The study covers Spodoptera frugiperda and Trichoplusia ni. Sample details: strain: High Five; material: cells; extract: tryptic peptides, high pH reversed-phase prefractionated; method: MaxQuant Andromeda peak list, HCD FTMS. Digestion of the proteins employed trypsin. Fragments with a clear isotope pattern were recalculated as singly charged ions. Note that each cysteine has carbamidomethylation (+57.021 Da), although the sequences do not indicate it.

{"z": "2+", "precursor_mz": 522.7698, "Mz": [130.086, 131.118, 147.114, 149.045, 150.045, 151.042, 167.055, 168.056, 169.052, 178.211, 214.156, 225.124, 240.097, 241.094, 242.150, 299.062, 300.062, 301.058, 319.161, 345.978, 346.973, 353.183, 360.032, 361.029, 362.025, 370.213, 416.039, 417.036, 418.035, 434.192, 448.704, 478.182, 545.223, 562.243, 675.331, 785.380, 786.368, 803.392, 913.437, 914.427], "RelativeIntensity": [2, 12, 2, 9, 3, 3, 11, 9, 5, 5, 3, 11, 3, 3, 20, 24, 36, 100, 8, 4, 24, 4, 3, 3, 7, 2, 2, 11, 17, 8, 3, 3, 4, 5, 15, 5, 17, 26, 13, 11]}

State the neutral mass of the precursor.
The value is 1043.525 Da, the product of (m/z − 1.00728) and 2.

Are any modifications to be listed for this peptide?
No, nothing to report.

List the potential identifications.
LQQLQDGDK (99%)

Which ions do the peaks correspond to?
130.086 = y1-NH3 | 147.114 = y1 | 214.156 = a2 | 225.124 = b2-NH3 | 242.150 = b2 | 319.161 = y3 | 353.183 = b3-NH3 | 370.213 = b3 | 434.192 = y4 | 545.223 = y5-NH3 | 562.243 = y5 | 675.331 = y6 | 785.380 = y7-H2O | 786.368 = y7-NH3 | 803.392 = y7 | 913.437 = y8-H2O | 914.427 = y8-NH3

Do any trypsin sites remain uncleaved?
None were missed.

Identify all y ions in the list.
y1, y3, y4, y5, y6 and y7.